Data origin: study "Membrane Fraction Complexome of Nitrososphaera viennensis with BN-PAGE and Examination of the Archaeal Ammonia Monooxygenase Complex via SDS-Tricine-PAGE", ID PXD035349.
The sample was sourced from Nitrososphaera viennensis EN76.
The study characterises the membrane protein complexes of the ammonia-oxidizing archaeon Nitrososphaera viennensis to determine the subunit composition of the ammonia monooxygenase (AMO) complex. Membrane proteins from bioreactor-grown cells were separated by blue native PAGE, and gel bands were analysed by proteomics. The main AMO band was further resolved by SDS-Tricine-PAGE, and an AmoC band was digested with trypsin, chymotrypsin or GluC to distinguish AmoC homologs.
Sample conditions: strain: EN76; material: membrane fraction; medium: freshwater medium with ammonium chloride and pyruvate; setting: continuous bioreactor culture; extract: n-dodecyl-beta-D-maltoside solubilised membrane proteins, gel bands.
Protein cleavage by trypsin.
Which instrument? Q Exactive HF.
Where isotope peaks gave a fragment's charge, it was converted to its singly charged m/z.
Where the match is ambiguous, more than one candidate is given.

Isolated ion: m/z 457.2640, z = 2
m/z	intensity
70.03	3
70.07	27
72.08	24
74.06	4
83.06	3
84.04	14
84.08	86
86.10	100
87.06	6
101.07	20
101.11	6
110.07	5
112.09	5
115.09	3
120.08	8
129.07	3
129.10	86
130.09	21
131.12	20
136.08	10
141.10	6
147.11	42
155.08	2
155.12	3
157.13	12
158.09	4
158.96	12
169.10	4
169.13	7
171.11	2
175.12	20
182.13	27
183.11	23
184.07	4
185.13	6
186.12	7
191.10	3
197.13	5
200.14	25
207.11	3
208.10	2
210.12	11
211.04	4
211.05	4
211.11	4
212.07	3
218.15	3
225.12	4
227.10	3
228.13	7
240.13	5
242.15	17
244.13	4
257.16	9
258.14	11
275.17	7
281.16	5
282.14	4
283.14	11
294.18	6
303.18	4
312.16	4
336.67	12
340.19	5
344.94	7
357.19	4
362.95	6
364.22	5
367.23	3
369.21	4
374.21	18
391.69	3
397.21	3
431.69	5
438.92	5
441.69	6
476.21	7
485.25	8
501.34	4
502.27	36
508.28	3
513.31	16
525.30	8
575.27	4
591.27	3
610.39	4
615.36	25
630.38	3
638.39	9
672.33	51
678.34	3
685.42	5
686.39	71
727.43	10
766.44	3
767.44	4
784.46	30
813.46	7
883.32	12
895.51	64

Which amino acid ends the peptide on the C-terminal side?
R = arginine.

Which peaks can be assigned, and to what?
175.12 y1, 303.18 y2, 374.21 y3, 502.27 y4, 615.36 y5, 686.39 y6, 228.13 b2, 158.09 y1-NH3, 357.19 y3-NH3, 485.25 y4-NH3, 210.12 b2-H2O, 211.11 b2-NH3, 281.16 b3-H2O, 282.14 b3-NH3, 101.07 a1, 200.14 a2, 72.08 imm V, 84.04 imm Q-NH3, 86.10 imm L/I, 112.09 imm R-NH3

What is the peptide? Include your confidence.
QVALQAQR, firm, 99%

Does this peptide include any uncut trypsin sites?
No.